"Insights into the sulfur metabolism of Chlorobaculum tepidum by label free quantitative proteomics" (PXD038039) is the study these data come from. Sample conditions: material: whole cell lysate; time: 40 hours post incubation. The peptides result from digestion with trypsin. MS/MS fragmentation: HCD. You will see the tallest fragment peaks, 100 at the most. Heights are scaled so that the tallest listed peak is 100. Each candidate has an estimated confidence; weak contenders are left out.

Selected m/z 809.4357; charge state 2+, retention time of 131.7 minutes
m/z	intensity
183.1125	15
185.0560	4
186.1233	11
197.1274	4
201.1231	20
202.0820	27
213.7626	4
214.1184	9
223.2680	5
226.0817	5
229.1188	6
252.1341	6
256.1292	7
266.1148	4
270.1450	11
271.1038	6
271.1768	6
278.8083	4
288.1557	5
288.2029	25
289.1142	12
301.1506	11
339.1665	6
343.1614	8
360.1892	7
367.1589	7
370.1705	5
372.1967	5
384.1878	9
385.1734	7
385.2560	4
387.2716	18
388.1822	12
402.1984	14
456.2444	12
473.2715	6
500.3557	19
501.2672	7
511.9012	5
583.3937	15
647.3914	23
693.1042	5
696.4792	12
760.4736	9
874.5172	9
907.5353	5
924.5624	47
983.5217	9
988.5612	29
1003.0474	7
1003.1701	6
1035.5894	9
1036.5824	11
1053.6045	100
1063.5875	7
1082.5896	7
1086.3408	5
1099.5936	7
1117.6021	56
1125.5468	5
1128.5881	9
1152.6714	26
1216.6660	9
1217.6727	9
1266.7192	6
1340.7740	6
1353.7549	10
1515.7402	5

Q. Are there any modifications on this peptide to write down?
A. Yes, the peptide carries oxidation on M10.

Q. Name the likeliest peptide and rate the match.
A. LSSNVENNLM[Oxidation]LVIR
Confidence: confident

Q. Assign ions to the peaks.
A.
mz,ion
183.1125,b2-H2O
201.1231,b2
270.1450,b3-H2O
271.1038,SSN-H2O internal
271.1768,y2-NH3
288.1557,b3
288.2029,y2
289.1142,SSN internal
301.1506,SNV internal
343.1614,NVE internal
384.1878,b4-H2O
385.1734,b4-NH3
387.2716,y3
388.1822,SSNV internal
402.1984,b4
473.2715,a5
500.3557,y4
501.2672,b5
583.3937,y5-CH4SO
647.3914,y5
696.4792,y6-CH4SO
760.4736,y6
874.5172,y7
924.5624,y8-CH4SO
988.5612,y8
1053.6045,y9-CH4SO
1099.5936,y9-H2O
1117.6021,y9
1152.6714,y10-CH4SO
1216.6660,y10
1217.6727,y10 iso1
1266.7192,y11-CH4SO
1353.7549,y12-CH4SO